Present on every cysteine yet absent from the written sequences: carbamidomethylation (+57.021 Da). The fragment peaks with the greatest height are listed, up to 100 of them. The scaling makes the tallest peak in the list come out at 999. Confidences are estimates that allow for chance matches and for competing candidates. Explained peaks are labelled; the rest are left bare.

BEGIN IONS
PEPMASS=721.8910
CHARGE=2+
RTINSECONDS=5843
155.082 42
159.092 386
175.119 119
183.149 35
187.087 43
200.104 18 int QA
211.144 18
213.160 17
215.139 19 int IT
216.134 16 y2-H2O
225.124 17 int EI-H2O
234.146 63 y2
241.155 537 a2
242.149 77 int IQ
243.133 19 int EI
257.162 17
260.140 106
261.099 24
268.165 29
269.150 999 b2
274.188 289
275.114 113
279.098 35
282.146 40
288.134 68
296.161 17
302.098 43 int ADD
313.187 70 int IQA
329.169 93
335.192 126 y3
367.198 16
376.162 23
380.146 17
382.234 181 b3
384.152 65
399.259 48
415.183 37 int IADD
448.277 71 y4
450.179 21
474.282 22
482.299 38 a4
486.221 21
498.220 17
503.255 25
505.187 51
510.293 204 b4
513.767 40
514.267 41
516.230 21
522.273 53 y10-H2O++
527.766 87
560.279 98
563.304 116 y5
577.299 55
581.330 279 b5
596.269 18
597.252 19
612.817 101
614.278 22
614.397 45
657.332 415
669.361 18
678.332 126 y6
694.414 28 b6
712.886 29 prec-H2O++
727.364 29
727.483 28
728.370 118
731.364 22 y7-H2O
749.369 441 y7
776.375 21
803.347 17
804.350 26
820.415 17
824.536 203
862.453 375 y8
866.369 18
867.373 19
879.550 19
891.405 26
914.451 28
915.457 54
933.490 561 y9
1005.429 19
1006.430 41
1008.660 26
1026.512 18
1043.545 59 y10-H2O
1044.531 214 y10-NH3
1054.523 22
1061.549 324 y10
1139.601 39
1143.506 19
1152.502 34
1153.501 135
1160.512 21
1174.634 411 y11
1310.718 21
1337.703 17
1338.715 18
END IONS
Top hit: (+26.02)-LEIQAIADDITSK, probability 0.90
Calculated monoisotopic mass: 1441.7664 Da
Explained intensity: 59%
Cleavages seen: 10 of 12
Species: Chlamydomonas reinhardtii

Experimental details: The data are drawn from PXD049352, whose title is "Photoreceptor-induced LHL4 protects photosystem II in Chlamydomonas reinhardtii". Taxonomy: Chlamydomonas reinhardtii. The study examines how the LHC-like protein LHL4, induced by UV-B and blue light photoreceptor signalling in Chlamydomonas reinhardtii, protects photosystem II under light stress. Crosslinking mass spectrometry was applied to LHL4-containing blue native gel bands from thylakoids to map its interaction with monomeric photosystem II core complexes. The peptides come from proteins digested with trypsin. Measurements were performed with Orbitrap Exploris 480 as the instrument.